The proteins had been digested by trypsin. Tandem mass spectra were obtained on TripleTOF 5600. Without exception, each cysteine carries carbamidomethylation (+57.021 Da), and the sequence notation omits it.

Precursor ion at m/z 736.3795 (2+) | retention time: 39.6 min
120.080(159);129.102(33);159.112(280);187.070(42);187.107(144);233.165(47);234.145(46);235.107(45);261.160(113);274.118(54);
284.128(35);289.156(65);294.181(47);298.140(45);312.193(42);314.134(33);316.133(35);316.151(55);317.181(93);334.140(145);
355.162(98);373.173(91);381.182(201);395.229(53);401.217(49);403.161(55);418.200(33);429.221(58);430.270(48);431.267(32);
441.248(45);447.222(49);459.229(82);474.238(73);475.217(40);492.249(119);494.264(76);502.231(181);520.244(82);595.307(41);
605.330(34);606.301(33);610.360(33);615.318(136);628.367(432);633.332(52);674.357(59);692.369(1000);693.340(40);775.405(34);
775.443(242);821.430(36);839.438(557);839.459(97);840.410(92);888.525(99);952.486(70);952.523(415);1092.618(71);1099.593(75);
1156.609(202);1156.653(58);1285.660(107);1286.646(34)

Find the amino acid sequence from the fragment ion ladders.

The precursor ion (m/z 736.3795, charge 2+) has a neutral mass of 1470.744 Da.

Here is the y series, read from the C-terminus and starting from water plus a proton (19.018):
y2 234.145: +215.127 = tentatively K + S, order unknown
y3 381.182: +147.037 = M(+15.99)
y4 494.264: +113.082 = L/I
y5 595.307: +101.043 = T
y6 692.369: +97.062 = P
y7 839.438: +147.069 = F
y8 952.523: +113.085 = L/I
y9 1099.593: +147.070 = F
y10 1156.609: +57.016 = G
y11 1285.660: +129.051 = E
Remainder from the last y ion to MH+: 186.09 = tentatively W, or S + V, order unknown

b ladder as read from the N-terminus, with a proton (1.007) as the base:
b2 187.107: +186.100 = tentatively S + V, order unknown
b3 316.151: +129.044 = E
b4 373.173: +57.022 = G
b5 520.244: +147.071 = F
b6 633.332: +113.088 = L/I

Combined: [gap 186.100]EGFLFPTLM(+15.99)[gap 215.127]. These steps give only the mass of each gap. L stands for leucine or isoleucine, which have the same mass.

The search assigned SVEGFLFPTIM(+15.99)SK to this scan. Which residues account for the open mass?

186.100 Da is SV, whose residues add up to 186.100.
215.127 Da is SK, whose residues add up to 215.127.
Calculated mass 1470.743 Da; observed 1470.744 Da.

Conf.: 99%
Interpreted peaks: y2 234.145; y3 381.182; y4 494.264; y5 595.307; y6 692.369; y7 839.438; y8 952.523; y9 1099.593; y10 1156.609; y11 1285.660; b2 187.107; b3 316.151; b4 373.173; b5 520.244; b6 633.332; y1-H2O 129.102; y3-CH4SO 317.181; y4-CH4SO 430.270; y6-CH4SO 628.367; y6-H2O 674.357; y7-CH4SO 775.443; y7-H2O 821.430; y8-CH4SO 888.525; y10-CH4SO 1092.618; b3-H2O 298.140; b4-H2O 355.162; b5-H2O 502.231; b6-H2O 615.318; a2 159.112; a5 492.249; a6 605.330; internal-EG 187.070; internal-FL-CO 233.165; internal-FL 261.160; internal-PTI-H2O 294.181; internal-PTI 312.193; internal-EGF-H2O 316.133; internal-EGF 334.140; internal-PTIM(+15.99) 459.229; imm. F 120.080